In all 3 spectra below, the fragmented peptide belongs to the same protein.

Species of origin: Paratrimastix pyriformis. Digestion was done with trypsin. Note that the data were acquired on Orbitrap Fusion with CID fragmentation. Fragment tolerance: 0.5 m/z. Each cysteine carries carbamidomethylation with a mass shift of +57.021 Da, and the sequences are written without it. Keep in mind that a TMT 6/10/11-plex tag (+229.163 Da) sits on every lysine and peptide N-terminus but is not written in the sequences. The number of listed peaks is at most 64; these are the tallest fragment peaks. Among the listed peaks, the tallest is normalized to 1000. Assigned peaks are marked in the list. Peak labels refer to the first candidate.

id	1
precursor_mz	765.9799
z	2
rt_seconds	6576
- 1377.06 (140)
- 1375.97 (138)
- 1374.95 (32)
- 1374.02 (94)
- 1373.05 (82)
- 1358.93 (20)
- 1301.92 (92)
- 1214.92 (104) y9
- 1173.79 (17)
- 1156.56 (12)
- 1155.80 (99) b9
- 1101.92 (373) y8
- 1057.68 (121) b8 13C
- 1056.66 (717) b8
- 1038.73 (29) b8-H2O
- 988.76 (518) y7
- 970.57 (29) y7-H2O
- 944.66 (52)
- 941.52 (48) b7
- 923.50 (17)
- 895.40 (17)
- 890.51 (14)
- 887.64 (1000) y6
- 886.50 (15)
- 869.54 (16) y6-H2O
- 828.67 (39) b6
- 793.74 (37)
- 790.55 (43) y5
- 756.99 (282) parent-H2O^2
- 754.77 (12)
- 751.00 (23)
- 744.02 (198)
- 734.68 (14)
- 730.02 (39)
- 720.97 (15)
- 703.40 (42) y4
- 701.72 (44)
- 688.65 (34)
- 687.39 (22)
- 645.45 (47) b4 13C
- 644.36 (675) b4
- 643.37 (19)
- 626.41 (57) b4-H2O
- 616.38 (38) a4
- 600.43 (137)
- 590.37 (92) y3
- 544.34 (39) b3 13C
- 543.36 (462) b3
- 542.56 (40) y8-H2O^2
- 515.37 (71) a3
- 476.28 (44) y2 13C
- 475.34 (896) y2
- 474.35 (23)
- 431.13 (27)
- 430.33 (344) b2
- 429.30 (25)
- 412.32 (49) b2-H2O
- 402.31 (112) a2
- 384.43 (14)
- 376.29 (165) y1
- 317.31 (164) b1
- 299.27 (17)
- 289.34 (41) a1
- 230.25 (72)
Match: SIITPSLDVK
Assignment confidence: 99%
Could also be: none found

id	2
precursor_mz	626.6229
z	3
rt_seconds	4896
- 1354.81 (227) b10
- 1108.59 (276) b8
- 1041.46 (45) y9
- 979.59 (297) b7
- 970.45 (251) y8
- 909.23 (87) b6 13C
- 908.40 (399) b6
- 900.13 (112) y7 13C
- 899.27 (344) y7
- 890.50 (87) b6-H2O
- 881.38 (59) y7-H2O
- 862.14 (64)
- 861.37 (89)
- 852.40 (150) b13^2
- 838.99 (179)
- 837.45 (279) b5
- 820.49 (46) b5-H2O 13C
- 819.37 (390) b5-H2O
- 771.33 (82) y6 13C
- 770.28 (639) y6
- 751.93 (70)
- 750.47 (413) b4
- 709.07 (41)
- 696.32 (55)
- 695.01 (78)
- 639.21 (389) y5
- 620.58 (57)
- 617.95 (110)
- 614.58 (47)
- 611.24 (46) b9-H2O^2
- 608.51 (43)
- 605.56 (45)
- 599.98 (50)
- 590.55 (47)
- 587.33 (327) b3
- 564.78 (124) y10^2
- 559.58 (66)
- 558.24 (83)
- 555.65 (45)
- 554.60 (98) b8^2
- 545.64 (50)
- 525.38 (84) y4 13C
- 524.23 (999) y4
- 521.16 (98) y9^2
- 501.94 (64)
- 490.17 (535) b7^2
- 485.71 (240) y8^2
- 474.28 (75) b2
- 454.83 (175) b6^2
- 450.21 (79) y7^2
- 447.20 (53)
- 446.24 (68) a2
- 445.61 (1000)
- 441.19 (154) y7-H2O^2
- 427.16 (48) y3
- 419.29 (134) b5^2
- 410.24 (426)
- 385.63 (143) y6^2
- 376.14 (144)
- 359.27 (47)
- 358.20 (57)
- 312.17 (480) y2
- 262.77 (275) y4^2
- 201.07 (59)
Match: EDLYSAAEMDPDHR
Assignment confidence: 99%
Could also be: none found

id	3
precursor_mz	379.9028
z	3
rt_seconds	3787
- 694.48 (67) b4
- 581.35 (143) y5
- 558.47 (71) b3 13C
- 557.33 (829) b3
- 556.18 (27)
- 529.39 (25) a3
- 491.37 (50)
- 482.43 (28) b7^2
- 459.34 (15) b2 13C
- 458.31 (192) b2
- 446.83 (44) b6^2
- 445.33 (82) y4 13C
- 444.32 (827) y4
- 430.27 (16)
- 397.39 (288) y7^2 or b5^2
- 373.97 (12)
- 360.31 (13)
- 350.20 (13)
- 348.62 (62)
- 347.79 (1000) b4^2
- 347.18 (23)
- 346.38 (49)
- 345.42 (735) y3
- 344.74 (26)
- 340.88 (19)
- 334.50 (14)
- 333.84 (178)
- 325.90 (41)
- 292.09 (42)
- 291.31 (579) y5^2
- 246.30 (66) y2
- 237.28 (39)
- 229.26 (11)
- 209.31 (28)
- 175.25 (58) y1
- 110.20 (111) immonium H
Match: DIVHVVAR
Assignment confidence: 99%
Could also be: none found

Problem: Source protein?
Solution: AP-3 complex subunit beta (PAPYR_3863, A0ABQ8URH9).

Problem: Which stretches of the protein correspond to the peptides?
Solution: SIITPSLDVK (59-68), DIVHVVAR (120-127), EDLYSAAEMDPDHR (308-321).

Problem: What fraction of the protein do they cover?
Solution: A total of 32 of 1070 residues (3%).